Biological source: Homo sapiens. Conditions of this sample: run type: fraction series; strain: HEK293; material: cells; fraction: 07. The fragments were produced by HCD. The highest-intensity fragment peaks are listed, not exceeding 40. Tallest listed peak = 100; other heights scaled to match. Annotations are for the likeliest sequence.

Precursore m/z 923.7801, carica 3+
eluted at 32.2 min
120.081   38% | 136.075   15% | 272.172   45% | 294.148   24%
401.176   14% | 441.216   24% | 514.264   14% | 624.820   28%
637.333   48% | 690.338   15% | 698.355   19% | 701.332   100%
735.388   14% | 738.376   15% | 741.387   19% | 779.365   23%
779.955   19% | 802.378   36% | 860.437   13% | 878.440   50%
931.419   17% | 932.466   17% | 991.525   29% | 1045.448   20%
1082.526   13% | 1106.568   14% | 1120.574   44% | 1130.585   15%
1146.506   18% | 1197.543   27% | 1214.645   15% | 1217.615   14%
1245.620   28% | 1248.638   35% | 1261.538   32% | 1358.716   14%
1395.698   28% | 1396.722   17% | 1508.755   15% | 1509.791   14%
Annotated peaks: y2 +M[+15.9949]K (294.148) | y3 +F (441.216) | y5 +PY (701.332) | y6 +T (802.378) | y7 +E (931.419) | y8 +N (1045.448) | y9 +T (1146.506) | y10 +D (1261.538) | b4 (401.176) | b5 +L (514.264) | b7 +IN (741.387) | b8 +H (878.440) | b9 +I (991.525) | b10 +E (1120.574) | b11 +Q (1248.638) | b11^2 (624.820) | b12 +F (1395.698) | b12^2 (698.355) | y5-CH4SO (637.333) | y6-CH4SO (738.376) | y10-CH4SO (1197.543) | b8-H2O (860.437) | immonium F (120.081) | immonium Y (136.075)
Candidate peptides:
1) ASNQLINHIEQFLDTNETPYFM[+15.9949]K | 99%
PTMs: oxidation on M22; Elemental formula: C123H185N31O40S; Matched intensity: 71%; Protein's organism: Homo sapiens